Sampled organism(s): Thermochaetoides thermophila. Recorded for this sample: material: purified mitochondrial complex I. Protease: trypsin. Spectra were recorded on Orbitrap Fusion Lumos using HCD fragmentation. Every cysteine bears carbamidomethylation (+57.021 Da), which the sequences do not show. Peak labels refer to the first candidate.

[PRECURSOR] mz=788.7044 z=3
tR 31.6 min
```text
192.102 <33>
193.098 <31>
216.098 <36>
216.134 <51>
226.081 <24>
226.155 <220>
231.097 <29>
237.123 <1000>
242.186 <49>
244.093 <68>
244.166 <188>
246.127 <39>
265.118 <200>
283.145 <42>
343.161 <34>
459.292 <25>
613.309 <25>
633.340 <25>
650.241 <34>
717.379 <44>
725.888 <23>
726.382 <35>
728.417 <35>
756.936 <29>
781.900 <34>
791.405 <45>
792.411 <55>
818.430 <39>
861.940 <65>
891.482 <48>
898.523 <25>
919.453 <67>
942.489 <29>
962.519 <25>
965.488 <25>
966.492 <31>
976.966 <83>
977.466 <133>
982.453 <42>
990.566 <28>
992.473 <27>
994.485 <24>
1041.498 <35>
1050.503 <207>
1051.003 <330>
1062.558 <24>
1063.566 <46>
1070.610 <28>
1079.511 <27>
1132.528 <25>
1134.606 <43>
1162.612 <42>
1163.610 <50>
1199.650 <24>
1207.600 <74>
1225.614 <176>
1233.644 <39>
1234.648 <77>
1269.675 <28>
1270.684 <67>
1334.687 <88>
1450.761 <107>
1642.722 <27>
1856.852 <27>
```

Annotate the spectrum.
216.098 → int SQ
216.134 → int SK
226.155 → y2-H2O
231.097 → int TE
237.123 → a2
244.166 → y2
265.118 → b2
459.292 → y4
613.309 → y10++
633.340 → int PKPYF
717.379 → y6
725.888 → y12++
818.430 → y7
861.940 → y15++
919.453 → y16++
965.488 → y8
966.492 → y8 isotope
976.966 → y17++
977.466 → y17++ isotope
1041.498 → y18-H2O++
1050.503 → y18++
1051.003 → y18++ isotope
1207.600 → y10-H2O
1225.614 → y10
1450.761 → y12

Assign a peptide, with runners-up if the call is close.
TYFDDGSQPKPYFTEESKPK
Conf.: firm, 99%
Close rivals: n/a

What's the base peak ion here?
Peak m/z 237.123 -> a2: the first 2 residues (TY), charge 1+, minus CO.